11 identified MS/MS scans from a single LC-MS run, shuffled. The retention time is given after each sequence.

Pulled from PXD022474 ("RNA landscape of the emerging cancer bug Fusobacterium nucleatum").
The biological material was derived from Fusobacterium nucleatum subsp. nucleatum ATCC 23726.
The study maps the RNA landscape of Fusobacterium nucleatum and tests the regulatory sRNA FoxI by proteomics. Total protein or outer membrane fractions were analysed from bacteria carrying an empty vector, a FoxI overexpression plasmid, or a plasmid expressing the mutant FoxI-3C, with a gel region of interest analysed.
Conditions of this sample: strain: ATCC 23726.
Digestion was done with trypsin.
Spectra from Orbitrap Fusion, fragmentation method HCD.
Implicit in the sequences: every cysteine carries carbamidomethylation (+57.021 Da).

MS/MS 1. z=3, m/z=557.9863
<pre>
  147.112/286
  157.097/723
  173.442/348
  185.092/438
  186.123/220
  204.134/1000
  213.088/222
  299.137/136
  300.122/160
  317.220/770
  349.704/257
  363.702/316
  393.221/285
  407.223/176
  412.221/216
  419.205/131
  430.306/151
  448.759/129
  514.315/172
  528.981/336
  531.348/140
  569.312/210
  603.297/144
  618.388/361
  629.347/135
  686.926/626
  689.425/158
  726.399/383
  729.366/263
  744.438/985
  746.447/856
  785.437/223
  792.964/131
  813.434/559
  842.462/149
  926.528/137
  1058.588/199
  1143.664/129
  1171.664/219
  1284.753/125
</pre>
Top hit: SPDFRPLIGASTIIGK, probability 0.99
Marked peaks: 204.134 is y2, 744.438 is y14^2+, 746.447 is y8, 317.220 is y3, 157.097 is a2, 686.926 is y13^2+, 813.434 is b7, 185.092 is b2, 726.399 is b14-NH3^2+, 618.388 is y6, 528.981 is y15^3+, 147.112 is y1, 785.437 is a7, 213.088 is internal PD, 186.123 is y2-H2O, 407.223 is b7^2+, 514.315 is internal FRPL, 300.122 is b3, 689.425 is y7, 430.306 is y4, 603.297 is b5, 531.348 is y5, 926.528 is b8, 792.964 is y15^2+, 419.205 is internal DFR
Recorded at 31.4 min

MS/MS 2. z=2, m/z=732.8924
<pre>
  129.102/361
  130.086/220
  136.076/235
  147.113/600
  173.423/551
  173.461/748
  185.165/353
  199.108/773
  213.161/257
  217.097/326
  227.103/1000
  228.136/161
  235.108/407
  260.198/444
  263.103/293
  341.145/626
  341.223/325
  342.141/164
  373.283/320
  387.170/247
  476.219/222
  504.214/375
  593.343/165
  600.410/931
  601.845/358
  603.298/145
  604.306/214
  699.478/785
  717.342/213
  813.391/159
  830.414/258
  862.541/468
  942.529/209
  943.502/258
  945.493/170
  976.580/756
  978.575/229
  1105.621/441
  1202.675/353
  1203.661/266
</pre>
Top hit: FDPENYVGGILIK, probability 0.99
Marked peaks: 227.103 is internal PE, 600.410 is y6, 699.478 is y7, 199.108 is internal PE-CO, 976.580 is y9, 341.145 is internal PEN, 147.113 is y1, 862.541 is y8, 260.198 is y2, 1105.621 is y10, 235.108 is a2, 504.214 is internal PENY, 129.102 is y1-H2O, 601.845 is y11^2+, 1202.675 is y11, 373.283 is y3, 263.103 is b2, 136.076 is immonium Y, 130.086 is y1-NH3, 342.141 is b3-H2O, 228.136 is internal GGI
Recorded at 34.1 min

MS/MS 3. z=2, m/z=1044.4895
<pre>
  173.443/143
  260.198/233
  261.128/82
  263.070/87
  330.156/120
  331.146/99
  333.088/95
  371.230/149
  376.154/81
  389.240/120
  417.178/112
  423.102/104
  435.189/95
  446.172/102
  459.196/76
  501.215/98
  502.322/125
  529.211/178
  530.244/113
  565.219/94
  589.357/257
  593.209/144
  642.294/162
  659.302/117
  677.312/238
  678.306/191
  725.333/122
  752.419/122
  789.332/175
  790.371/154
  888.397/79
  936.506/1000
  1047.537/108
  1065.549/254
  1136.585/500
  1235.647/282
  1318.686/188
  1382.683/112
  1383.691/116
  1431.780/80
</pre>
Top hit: LGCDM(+15.99)LM(+15.99)VAEPSYSLELK, probability 0.99
Marked peaks: 936.506 is y8, 1136.585 is y10, 1235.647 is y11, 589.357 is y5, 1065.549 is y9, 677.312 is internal PSYSLE, 260.198 is y2, 1318.686 is y12-CH4SO, 529.211 is b5-CH4SO, 789.332 is b7-CH4SO, 642.294 is b6-CH4SO, 371.230 is y3-H2O, 593.209 is b5, 502.322 is y4, 752.419 is y6, 389.240 is y3, 1383.691 is y12 M+1, 1382.683 is y12, 1047.537 is y9-H2O, 423.102 is internal CDM(+15.99), 446.172 is b4, 331.146 is b3, 435.189 is internal PSYS, 333.088 is internal GCD, 263.070 is internal DM(+15.99), 261.128 is internal M(+15.99)L, 376.154 is internal DM(+15.99)L, 1431.780 is y13-CH4SO, 888.397 is b8-CH4SO
Recorded at 31.0 min

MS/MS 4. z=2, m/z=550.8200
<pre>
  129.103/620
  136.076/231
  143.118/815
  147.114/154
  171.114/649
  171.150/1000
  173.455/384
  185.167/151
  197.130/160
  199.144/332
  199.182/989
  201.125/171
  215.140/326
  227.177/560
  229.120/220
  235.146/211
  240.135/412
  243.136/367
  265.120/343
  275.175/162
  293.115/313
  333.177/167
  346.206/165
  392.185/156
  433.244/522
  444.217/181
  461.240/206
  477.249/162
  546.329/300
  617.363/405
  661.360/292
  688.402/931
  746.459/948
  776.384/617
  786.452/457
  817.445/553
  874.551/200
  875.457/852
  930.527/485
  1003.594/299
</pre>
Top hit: AVLEAAISAGAK, probability 0.99
Marked peaks: 688.402 is y8, 143.118 is a2, 171.114 is b2, 129.103 is y1-H2O, 817.445 is y9, 433.244 is y5, 930.527 is y10, 617.363 is y7, 546.329 is y6, 201.125 is y2-NH3, 346.206 is y4, 275.175 is y3, 147.114 is y1
Recorded at 26.1 min

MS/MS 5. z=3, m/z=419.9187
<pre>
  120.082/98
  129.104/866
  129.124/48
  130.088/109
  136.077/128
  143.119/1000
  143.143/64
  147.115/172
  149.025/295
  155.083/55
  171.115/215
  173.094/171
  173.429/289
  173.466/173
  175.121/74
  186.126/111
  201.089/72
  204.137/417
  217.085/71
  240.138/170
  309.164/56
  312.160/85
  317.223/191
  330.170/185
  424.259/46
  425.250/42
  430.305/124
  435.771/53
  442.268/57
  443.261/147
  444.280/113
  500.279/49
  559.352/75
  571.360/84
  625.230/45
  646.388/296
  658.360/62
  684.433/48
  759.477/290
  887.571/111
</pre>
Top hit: AVAEKLSELLGK, probability 0.99
Marked peaks: 143.119 is a2, 129.104 is y1-H2O, 204.137 is y2, 646.388 is y6, 759.477 is y7, 171.115 is b2, 317.223 is y3, 330.170 is internal LSE, 147.115 is y1, 173.094 is internal AE-CO, 430.305 is y4, 444.280 is y8^2+, 186.126 is y2-H2O, 887.571 is y8, 130.088 is y1-NH3, 312.160 is internal LSE-H2O, 559.352 is y5, 201.089 is internal AE, 217.085 is internal SE, 435.771 is y8-NH3^2+
Recorded at 28.9 min

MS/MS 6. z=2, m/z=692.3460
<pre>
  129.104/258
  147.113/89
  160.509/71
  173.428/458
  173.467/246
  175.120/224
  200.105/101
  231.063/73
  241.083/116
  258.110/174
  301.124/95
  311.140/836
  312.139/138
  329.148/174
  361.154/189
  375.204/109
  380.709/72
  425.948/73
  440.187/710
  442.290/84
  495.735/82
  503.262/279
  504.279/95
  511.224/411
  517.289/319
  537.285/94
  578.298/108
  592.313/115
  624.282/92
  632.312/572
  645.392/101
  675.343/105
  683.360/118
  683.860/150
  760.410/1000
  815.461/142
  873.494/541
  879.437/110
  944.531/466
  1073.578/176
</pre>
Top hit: (-17.03)-QAQEAIKEQAER, probability 0.99
Marked peaks: 760.410 is y6, 311.140 is b3, 440.187 is b4, 632.312 is y5, 873.494 is y7, 944.531 is y8, 511.224 is b5, 503.262 is y4, 175.120 is y1, 1073.578 is y9, 329.148 is internal AQE, 258.110 is internal QE, 683.860 is prec-H2O^2+ M+1, 683.360 is prec-H2O^2+, 592.313 is y10-H2O^2+, 375.204 is y3, 200.105 is internal AQ, 537.285 is y9^2+, 380.709 is y6^2+
Recorded at 21.4 min

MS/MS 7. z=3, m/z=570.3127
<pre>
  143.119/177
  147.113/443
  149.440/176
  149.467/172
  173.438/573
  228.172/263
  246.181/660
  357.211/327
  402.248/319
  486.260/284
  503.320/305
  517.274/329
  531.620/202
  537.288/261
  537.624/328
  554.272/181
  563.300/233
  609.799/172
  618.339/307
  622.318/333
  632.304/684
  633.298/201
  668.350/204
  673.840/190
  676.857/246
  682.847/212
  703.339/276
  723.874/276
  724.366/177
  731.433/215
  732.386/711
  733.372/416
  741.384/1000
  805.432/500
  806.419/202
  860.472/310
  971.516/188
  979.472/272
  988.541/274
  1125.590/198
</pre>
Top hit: VKENLHQEIDKEVK, probability 0.99
Marked peaks: 741.384 is y12^2+, 732.386 is b12^2+, 246.181 is y2, 805.432 is y13^2+, 147.113 is y1, 357.211 is b3, 860.472 is y7, 618.339 is y5, 503.320 is y4, 486.260 is y8-NH3^2+, 723.874 is b12-NH3^2+, 988.541 is y8, 228.172 is b2, 537.288 is b9-H2O^2+, 676.857 is y11^2+, 563.300 is y9^2+, 731.433 is y6, 668.350 is y11-NH3^2+, 1125.590 is y9, 971.516 is y8-NH3
Recorded at 19.0 min

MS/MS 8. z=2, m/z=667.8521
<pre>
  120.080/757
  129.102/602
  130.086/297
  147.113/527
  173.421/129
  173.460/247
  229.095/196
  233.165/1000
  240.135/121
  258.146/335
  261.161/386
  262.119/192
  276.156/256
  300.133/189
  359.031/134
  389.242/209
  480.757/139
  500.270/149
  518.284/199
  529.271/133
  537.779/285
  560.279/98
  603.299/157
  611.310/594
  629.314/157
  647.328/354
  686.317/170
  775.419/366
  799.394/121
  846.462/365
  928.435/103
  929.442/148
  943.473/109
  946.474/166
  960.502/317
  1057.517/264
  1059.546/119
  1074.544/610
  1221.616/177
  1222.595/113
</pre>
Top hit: IFNNAKEELEK, probability 0.99
Marked peaks: 233.165 is a2, 120.080 is immonium F, 1074.544 is y9, 129.102 is y1-H2O, 611.310 is y10^2+, 147.113 is y1, 261.161 is b2, 775.419 is y6, 846.462 is y7, 647.328 is y5, 258.146 is y2-H2O, 960.502 is y8, 130.086 is y1-NH3, 537.779 is y9^2+, 1057.517 is y9-NH3, 276.156 is y2, 389.242 is y3, 518.284 is y4, 229.095 is internal NN, 262.119 is internal FN, 300.133 is internal NNA, 1221.616 is y10, 946.474 is b8, 629.314 is y5-H2O, 500.270 is y4-H2O, 929.442 is b8-NH3, 480.757 is y8^2+, 529.271 is y9-NH3^2+, 1059.546 is b9, 943.473 is y8-NH3, 560.279 is b5
Recorded at 21.8 min

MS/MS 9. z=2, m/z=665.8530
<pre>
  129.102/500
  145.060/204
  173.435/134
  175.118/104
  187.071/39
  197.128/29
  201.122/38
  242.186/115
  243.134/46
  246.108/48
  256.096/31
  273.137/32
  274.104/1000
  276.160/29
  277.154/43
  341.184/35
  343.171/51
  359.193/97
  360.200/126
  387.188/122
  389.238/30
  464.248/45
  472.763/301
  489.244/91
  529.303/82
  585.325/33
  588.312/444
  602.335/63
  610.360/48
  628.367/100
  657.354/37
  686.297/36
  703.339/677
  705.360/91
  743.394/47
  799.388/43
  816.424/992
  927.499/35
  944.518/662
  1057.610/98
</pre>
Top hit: SGEIKLDVENAR, probability 0.99
Marked peaks: 274.104 is b3, 816.424 is y7, 703.339 is y6, 944.518 is y8, 588.312 is y5, 472.763 is y8^2+, 145.060 is b2, 360.200 is y3, 387.188 is b4, 242.186 is internal IK, 175.118 is y1, 628.367 is b6, 1057.610 is y9, 359.193 is a4, 489.244 is y4, 529.303 is y9^2+, 343.171 is y3-NH3, 246.108 is a3, 610.360 is b6-H2O, 743.394 is b7, 243.134 is internal EI, 464.248 is y8-NH3^2+, 799.388 is y7-NH3, 187.071 is internal GE, 927.499 is y8-NH3, 256.096 is b3-H2O
Recorded at 23.3 min

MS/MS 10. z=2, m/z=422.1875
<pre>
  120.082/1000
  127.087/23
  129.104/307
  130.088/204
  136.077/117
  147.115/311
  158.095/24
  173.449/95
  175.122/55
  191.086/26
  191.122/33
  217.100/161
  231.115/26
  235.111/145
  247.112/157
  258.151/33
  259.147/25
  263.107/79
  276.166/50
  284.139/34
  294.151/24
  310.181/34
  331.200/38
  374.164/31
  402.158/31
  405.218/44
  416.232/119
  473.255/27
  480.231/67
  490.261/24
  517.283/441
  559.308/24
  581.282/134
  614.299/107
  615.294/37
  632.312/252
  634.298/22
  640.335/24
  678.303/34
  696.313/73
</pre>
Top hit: FDTGM(+15.99)TR, probability 0.99
Marked peaks: 120.082 is immonium F, 517.283 is y5-CH4SO, 632.312 is y6-CH4SO, 235.111 is a2, 581.282 is y5, 416.232 is y4-CH4SO, 263.107 is b2, 696.313 is y6, 480.231 is y4, 175.122 is y1, 678.303 is y6-H2O, 259.147 is y2-NH3, 158.095 is y1-NH3
Recorded at 17.6 min

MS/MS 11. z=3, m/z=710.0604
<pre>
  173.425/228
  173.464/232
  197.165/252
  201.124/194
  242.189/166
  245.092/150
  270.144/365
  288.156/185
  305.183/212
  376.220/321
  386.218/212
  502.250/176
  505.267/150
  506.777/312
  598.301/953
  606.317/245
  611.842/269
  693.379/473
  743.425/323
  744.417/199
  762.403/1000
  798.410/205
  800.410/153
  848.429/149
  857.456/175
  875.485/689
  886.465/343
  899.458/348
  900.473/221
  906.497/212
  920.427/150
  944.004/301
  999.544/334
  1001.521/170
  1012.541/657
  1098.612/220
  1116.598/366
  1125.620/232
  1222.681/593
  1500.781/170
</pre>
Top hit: KISSLVDYPLHLGVTEAGTK, probability 0.99
Marked peaks: 762.403 is y8, 875.485 is y9, 1012.541 is y10, 1222.681 is y12, 693.379 is y13^2+, 743.425 is b7, 376.220 is y4, 506.777 is y10^2+, 944.004 is y18^2+, 611.842 is y12^2+, 606.317 is y6, 1125.620 is y11, 900.473 is y17^2+, 1098.612 is b10-H2O, 906.497 is b8, 305.183 is y3, 201.124 is internal IS, 288.156 is y3-NH3, 1500.781 is y14, 242.189 is b2, 800.410 is y15^2+, 505.267 is y5
Recorded at 29.2 min